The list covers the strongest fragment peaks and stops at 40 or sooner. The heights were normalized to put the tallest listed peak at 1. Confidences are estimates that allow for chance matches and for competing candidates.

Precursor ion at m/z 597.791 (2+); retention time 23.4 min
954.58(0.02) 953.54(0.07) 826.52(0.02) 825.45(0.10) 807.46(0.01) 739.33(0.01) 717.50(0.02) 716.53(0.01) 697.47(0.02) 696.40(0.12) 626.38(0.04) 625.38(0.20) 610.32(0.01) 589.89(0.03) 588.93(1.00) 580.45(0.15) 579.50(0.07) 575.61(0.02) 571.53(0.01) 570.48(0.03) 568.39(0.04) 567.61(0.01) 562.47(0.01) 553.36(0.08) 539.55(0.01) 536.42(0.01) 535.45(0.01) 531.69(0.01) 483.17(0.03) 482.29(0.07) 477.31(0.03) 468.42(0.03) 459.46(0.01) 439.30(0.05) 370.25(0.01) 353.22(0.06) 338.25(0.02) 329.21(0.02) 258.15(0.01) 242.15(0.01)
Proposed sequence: QLQEAGETYR
Match confidence: confident
Mods: none | Formula: C50H79N15O19 | Intensity explained: 81% | Bond coverage: 7 of 9 | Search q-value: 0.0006 | From protein: Cyclic nucleotide-binding domain-containing protein (SAMN02745229_00521, A0A1M5T8Y9) | Species: Butyrivibrio fibrisolvens | Measured neutral mass: 1193.567 Da
Assigned peaks:
  338.25 y2
  353.22 b3-NH3
  439.30 y3
  468.42 y8-H2O++
  477.31 y8++
  482.29 b4-NH3
  483.17 b4-NH3 M+1
  553.36 b5-NH3
  568.39 y4
  570.48 b5
  571.53 b5 M+1
  588.93 p-H2O++
  625.38 y5
  626.38 y5 M+1
  696.40 y6
  697.47 y6 M+1
  825.45 y7
  826.52 y7 M+1
  953.54 y8
  954.58 y8 M+1

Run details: Sample details: medium: YCFA medium. Proteolysis: trypsin. For these spectra the fragmentation method was CID. The fragment scans are low resolution (about ±0.5 m/z).